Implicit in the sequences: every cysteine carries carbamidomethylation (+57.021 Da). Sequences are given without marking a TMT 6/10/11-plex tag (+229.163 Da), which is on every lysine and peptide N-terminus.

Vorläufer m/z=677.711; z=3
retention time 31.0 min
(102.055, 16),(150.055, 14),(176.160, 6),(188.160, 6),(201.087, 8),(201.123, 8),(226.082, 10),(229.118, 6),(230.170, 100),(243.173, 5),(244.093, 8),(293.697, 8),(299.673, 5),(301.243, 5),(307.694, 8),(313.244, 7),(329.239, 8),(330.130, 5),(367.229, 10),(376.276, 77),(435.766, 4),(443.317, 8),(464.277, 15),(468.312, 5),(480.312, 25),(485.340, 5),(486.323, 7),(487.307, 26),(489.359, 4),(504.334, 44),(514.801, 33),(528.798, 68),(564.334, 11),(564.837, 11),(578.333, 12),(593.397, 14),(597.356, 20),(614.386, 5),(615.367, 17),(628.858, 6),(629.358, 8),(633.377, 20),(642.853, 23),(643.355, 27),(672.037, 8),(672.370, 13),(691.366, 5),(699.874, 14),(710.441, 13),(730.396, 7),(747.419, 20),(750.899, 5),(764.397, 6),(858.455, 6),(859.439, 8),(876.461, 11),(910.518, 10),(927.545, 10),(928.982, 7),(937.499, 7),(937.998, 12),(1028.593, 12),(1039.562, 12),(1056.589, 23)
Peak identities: 376.276 y1; 504.334 y2; 633.377 y3; 747.419 y4; 876.461 y5; 329.239 b1; 485.340 b2; 243.173 b2++; 614.386 b3; 307.694 b3++; 435.766 b5++; 927.545 b6; 464.277 b6++; 1056.589 b7; 528.798 b7++; 578.333 b8++; 642.853 b9++; 699.874 b10++; 764.397 b11++; 486.323 y2-H2O; 487.307 y2-NH3; 615.367 y3-H2O; 730.396 y4-NH3; 858.455 y5-H2O; 859.439 y5-NH3; 468.312 b2-NH3; 597.356 b3-NH3; 710.441 b4-NH3; 910.518 b6-NH3; 1039.562 b7-NH3; 691.366 b10-NH3++; 301.243 a1; 1028.593 a7; 672.037 precursor-NH3+++; 201.087 internal E(me)G; 201.123 internal EV-CO; 226.082 internal EN-H2O; 229.118 internal EV; 244.093 internal EN; 330.130 internal E(me)GE; 102.055 imm(E); 230.170 whole tag; 643.355 b9++ M+1; 672.370 precursor-NH3+++ M+1
Interpretation: VRELE(me)GEVENEQK
Estimated probability: 0.90
Modifications: methylation on E5 | Chemical formula: C81[13C]8H149N21[15N]2O30 | Monoisotopic mass: 2030.1050 Da | Cleavages seen: 11 of 12 | Observed mass: 2030.111 Da | Residues the ladder does not order: L4-E5

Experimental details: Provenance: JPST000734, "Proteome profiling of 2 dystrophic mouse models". The material is from Mus musculus. Recorded for this sample: strain: C57BL/6 background; material: tibialis anterior muscle; health: mixed: healthy and Duchenne muscular dystrophy models; multiplexed genotypes: wild type, mdx, mdx52 (3 mice each); fraction: IEF fraction 53. Digest: trypsin. Instrument and fragmentation method: Q Exactive, HCD.